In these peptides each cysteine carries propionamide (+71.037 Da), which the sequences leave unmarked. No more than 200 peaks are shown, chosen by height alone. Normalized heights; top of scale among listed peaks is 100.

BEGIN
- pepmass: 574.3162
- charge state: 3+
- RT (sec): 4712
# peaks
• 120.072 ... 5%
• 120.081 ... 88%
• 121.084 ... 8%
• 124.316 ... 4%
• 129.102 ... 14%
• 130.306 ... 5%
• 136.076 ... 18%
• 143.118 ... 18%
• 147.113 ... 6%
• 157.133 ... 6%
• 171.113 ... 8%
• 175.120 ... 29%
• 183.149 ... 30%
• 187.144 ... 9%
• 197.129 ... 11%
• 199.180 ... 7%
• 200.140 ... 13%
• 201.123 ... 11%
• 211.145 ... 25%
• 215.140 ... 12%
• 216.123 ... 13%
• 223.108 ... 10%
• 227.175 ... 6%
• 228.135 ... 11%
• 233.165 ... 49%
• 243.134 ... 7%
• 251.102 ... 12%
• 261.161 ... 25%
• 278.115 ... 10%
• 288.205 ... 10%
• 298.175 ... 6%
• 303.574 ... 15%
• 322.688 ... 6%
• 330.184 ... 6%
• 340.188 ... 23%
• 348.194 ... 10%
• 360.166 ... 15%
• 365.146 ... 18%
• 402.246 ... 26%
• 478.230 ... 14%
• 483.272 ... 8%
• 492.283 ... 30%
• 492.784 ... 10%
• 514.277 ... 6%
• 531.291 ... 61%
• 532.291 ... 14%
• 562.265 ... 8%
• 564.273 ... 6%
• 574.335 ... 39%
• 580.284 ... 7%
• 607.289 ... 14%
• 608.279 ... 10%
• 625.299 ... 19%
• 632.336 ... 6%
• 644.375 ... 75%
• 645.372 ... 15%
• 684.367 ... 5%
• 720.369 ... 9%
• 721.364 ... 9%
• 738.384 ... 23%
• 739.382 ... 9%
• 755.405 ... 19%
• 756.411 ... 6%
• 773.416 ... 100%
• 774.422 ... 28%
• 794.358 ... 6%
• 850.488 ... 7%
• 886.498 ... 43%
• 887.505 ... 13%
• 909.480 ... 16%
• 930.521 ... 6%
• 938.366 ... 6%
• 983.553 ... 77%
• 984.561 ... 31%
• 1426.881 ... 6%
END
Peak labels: 120.081 [Imm-F], 121.084 [Imm-F 13C], 136.076 [Imm-Y], 175.120 [y1], 183.149 [int(LP-28)], 200.140 [int(NL-28)], 201.123 [int(LS)], 211.145 [int(LP)], 215.140 [int(LE-28)], 223.108 [int(SY-28)], 228.135 [int(NL)], 233.165 [a2], 243.134 [int(LE)], 251.102 [int(SY)], 261.161 [b2], 278.115 [int(YN)], 288.205 [y2], 322.688 [y5^2+], 330.184 [b3-18], 340.188 [int(PLE)], 348.194 [b3], 365.146 [int(SYN)], 402.246 [y3], 478.230 [int(LSYN)], 483.272 [y8-18^2+], 492.283 [y8^2+], 492.784 [y8^2+ 13C], 531.291 [y4], 532.291 [y4 13C], 607.289 [b5-18], 608.279 [b5-17], 625.299 [b5], 644.375 [y5], 720.369 [b6-18], 721.364 [b6-17], 738.384 [b6], 739.382 [b6 13C], 755.405 [y6-18], 756.411 [y6-18 13C], 773.416 [y6], 774.422 [y6 13C], 886.498 [y7], 887.505 [y7 13C], 930.521 [b8-18], 983.553 [y8], 984.561 [y8 13C]
Candidate: FLSYNLPLELENLR, probability 99%
PTMs: none
Theoretical neutral mass: 1719.9196 Da
Precursor mass error: +4.2 ppm
Matched intensity: 80%
Cleavages seen: 11 of 13
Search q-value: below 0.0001
Source protein: Ethanolamine kinase (CHKA, A0A3Q1LRY5)
Protein positions: 390-403
Precursor neutral mass: 1719.927 Da
Order not fixed by the main ion series: F1-L2, Y4-N5

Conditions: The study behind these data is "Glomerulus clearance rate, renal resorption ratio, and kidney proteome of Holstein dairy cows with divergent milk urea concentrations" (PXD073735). Taxonomy: Bos taurus. The sample: strain: German Holstein; material: kidney cortex and medulla; medium: total mixed ration, 15% crude protein. Protease used: trypsin. The instrument in this experiment was Q Exactive HF.